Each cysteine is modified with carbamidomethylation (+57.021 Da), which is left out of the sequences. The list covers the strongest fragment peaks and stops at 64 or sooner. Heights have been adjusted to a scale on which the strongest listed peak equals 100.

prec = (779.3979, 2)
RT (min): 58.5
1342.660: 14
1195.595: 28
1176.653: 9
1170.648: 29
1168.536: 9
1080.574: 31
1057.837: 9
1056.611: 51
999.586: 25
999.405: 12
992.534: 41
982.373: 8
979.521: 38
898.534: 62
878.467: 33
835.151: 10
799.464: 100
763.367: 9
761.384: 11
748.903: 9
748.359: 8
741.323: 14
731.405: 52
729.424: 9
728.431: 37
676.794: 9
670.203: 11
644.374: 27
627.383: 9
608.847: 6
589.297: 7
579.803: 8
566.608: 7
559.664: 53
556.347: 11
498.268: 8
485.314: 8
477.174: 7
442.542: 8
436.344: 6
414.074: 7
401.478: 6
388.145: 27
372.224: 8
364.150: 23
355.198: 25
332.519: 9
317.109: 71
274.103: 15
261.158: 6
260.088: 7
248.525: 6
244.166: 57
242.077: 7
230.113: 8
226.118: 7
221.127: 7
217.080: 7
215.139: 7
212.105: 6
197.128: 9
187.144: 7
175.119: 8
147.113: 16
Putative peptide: [Carbamyl]-SEGANGTVATAAIQPK (0.99)
Precursor error: +1.2 ppm | Explained intensity: 47% | Source protein: SH3 domain-containing kinase-binding protein 1 (SH3KBP1, Q96B97) | Protein positions: 193-208 | Precursor neutral mass: 1556.781 Da | Order not shown by the fragments: S1-E2
Labelled peaks:
1342.660: 14 ?
1195.595: 28 ?
1176.653: 9 ?
1170.648: 29 y12
1168.536: 9 ?
1080.574: 31 ?
1057.837: 9 ?
1056.611: 51 y11
999.586: 25 y10
999.405: 12 ?
992.534: 41 ?
982.373: 8 ?
979.521: 38 ?
898.534: 62 y9
878.467: 33 ?
835.151: 10 ?
799.464: 100 y8
763.367: 9 ?
761.384: 11 ?
748.903: 9 ?
748.359: 8 ?
741.323: 14 b8-H2O
731.405: 52 ?
729.424: 9 ?
728.431: 37 y7
676.794: 9 ?
670.203: 11 ?
644.374: 27 ?
627.383: 9 y6
608.847: 6 ?
589.297: 7 ?
579.803: 8 ?
566.608: 7 ?
559.664: 53 ?
556.347: 11 y5
498.268: 8 ?
485.314: 8 y4
477.174: 7 ?
442.542: 8 ?
436.344: 6 ?
414.074: 7 ?
401.478: 6 ?
388.145: 27 b4
372.224: 8 y3
364.150: 23 ?
355.198: 25 y3-NH3
332.519: 9 ?
317.109: 71 b3
274.103: 15 ?
261.158: 6 ?
260.088: 7 b2
248.525: 6 ?
244.166: 57 y2
242.077: 7 b2-H2O
230.113: 8 ?
226.118: 7 internal-QP
221.127: 7 ?
217.080: 7 ?
215.139: 7 ?
212.105: 6 ?
197.128: 9 ?
187.144: 7 ?
175.119: 8 ?
147.113: 16 y1

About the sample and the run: Sample organism: Homo sapiens. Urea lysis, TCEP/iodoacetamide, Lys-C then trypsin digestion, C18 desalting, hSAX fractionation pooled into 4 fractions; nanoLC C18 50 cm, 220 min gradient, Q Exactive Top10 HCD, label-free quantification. Sample details: strain: NB4; material: cells; medium: RPMI-1640; method: label-free nanoLC-MS/MS, Q Exactive, Top10 HCD. The protein sample was treated with trypsin for digestion. Note that fragmentation was by HCD.